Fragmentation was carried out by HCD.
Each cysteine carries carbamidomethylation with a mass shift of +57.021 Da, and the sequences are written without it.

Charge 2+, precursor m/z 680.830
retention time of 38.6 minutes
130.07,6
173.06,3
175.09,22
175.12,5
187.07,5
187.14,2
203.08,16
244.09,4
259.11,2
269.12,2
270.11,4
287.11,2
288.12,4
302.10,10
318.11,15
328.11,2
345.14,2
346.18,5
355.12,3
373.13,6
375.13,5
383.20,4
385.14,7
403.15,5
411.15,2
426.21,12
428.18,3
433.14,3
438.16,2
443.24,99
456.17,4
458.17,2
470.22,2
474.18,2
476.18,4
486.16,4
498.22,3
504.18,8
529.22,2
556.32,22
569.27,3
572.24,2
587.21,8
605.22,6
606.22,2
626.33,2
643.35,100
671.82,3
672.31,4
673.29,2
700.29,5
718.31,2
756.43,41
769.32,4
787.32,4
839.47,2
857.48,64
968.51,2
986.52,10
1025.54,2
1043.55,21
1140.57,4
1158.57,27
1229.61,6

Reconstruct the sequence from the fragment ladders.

The precursor's neutral mass is 1359.645 Da, given m/z 680.830 and charge 2+.

The y series goes from the C-terminus, and its starting value is water plus a proton (19.018):
y1 175.12: +156.10 = R
y3 346.18: +171.06 = a gap that may be G + N (this step gives no order)
y4 443.24: +97.06 = P
y5 556.32: +113.08 = L/I
y6 643.35: +87.03 = S
y7 756.43: +113.08 = L/I
y8 857.48: +101.05 = T
y9 986.52: +129.04 = E
y10 1043.55: +57.03 = G
y11 1158.57: +115.02 = D
y12 1229.61: +71.04 = A
From the last y ion to the whole peptide (MH+): 131.04 = M

Reading the b ions from the N-terminus, with a proton (1.007) as the start:
b2 203.08: +202.07 = a gap that may be A + M, or D + S (this step gives no order)
b3 318.11: +115.03 = D
b4 375.13: +57.02 = G
b5 504.18: +129.05 = E
b6 605.22: +101.04 = T
b7 718.31: +113.09 = L/I

Together the steps give MADGETLSLP[gap 171.06]R, with each open stretch written as its mass. L stands for leucine or isoleucine, which have the same mass.

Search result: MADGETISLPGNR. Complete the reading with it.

The gap of 171.06 is GN, calculated 171.064.
The peptide's calculated mass is 1359.645 Da.

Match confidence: confident, 99%
Interpreted peaks:
ion	m/z
internal DG	173.06
a2	175.09
y1	175.12
internal AD	187.07
b2	203.08
internal ADG	244.09
internal PGN	269.12
internal GET-H2O	270.11
internal GET	288.12
internal DGE	302.10
b3	318.11
y3	346.18
internal ADGE	373.13
b4	375.13
internal DGET	403.15
y4-NH3	426.21
y4	443.24
a5	476.18
b5-H2O	486.16
b5	504.18
y5	556.32
b6	605.22
y6	643.35
p-H2O²⁺	671.82
p-NH3²⁺	672.31
b7-H2O	700.29
b7	718.31
y7	756.43
b8-H2O	787.32
y8-H2O	839.47
y8	857.48
y9-H2O	968.51
y9	986.52
y10-H2O	1025.54
y10	1043.55
y11-H2O	1140.57
y11	1158.57
y12	1229.61